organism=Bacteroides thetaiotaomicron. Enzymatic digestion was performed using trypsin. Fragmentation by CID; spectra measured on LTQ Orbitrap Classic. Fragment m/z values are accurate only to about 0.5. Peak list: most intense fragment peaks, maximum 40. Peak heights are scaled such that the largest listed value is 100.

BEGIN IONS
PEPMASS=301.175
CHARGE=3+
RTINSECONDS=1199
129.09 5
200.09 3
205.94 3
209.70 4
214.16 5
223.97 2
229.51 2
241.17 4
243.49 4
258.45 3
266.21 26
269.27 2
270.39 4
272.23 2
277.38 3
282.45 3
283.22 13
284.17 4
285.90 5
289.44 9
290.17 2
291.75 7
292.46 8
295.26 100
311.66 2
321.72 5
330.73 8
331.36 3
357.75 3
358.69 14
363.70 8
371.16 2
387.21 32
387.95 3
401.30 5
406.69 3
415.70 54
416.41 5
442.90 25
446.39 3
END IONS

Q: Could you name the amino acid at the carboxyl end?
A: R (arginine).

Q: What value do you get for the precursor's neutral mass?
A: 900.503 Da, obtained as 3 × (m/z − 1.00728).

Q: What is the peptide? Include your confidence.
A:
#1 QLELDKR: 90%

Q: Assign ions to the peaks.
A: 266.21 [y4++]; 295.26 [prec-H2O+++]; 330.73 [y5++]; 371.16 [b3]; 387.21 [y6++]

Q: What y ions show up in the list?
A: y4, y5 and y6.

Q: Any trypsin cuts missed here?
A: 1 found, after K6.